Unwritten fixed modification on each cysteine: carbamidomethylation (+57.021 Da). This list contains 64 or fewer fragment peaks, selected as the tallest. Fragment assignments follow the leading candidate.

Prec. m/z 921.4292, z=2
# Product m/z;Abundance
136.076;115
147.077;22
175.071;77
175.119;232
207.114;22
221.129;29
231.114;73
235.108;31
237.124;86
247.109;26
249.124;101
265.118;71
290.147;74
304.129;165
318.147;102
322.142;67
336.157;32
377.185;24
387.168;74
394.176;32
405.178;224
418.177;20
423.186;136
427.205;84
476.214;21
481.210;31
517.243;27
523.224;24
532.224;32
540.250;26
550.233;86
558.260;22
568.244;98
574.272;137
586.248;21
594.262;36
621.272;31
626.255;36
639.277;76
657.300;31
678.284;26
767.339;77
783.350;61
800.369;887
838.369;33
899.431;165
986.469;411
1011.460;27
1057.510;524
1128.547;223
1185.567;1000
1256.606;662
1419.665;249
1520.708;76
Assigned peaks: y1 = 175.119, y2 = 290.147, y3 = 427.205, y4 = 574.272, y6 = 800.369, y7 = 899.431, y8 = 986.469, y9 = 1057.510, y10 = 1128.547, y11 = 1185.567, y12 = 1256.606, y13 = 1419.665, y14 = 1520.708, b2 = 175.071, b3 = 322.142, b4 = 423.186, b5 = 586.248, y6-NH3 = 783.350, b3-H2O = 304.129, b4-H2O = 405.178, b5-H2O = 568.244, b6-H2O = 639.277, b8-H2O = 767.339, b9-H2O = 838.369, a2 = 147.077, a5 = 558.260, internal SF-CO = 207.114, internal FT-CO = 221.129, internal FT-H2O = 231.114, internal SF = 235.108, internal TY-CO = 237.124, internal TY-H2O = 247.109, internal FT = 249.124, internal TY = 265.118, internal SFT-H2O = 318.147, internal SFT = 336.157, internal PEFHD = 626.255, imm. Y = 136.076
Proposed sequence: SSFTYAGAASVPEFHDR
Match probability: 99%
Theoretical neutral mass: 1840.8380 Da
Precursor mass error: +3.2 ppm
Bonds covered: 14 of 16
Neutral mass: 1840.844 Da

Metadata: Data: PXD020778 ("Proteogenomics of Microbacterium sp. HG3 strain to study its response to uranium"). The sample derives from Microbacterium sp. Recorded for this sample: strain: HG3. The protease here was trypsin. Acquisition was done on Q Exactive HF.